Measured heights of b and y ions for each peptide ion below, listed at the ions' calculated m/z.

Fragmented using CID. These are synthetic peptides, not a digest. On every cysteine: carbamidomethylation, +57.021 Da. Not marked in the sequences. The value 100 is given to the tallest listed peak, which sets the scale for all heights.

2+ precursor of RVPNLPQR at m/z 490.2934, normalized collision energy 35
175.1190(31) y1
234.1399(1) b4++
256.1768(14) b2
257.1608(2) y4++
303.1775(2) y2
314.1823(1) y5++
339.2083(4) b6++
353.2296(2) b3
362.7086(14) y6++
400.2303(20) y3
403.2376(1) b7++
412.2429(4) y7++
467.2725(27) b4
513.3143(10) y4
580.3566(84) b5
627.3573(5) y5
677.4093(4) b6
724.4100(100) y6
805.4679(57) b7
823.4785(49) y7

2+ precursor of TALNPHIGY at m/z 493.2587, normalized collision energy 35
173.0921(35) b2
182.0812(8) y1
239.1026(5) y2
286.1761(19) b3
352.1867(6) y3
374.2110(2) b7++
400.2191(36) b4
402.7218(3) b8++
407.2163(47) y7++
442.7349(4) y8++
489.2456(1) y4
497.2718(1) b5
586.2984(83) y5
634.3307(6) b6
700.3413(54) y6
747.4148(5) b7
804.4363(7) b8
813.4254(100) y7
884.4625(2) y8

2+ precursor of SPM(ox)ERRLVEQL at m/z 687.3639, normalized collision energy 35
260.1605(5) y2
309.1392(1) b5++
332.1275(3) b3
379.2320(4) y6++
387.1898(4) b6++
389.2031(5) y3
443.7318(6) b7++
457.2825(100) y7++
461.1701(26) b4
488.2715(6) y4
493.2660(9) b8++
521.8038(22) y8++
557.7873(95) b9++
595.3215(9) y9++
601.3555(6) y5
617.2712(8) b5
621.8166(41) b10++
757.4567(7) y6
773.3723(6) b6
886.4564(3) b7
913.5578(62) y7
985.5248(1) b8
1042.6003(2) y8
1242.6260(1) b10
1286.6885(1) y10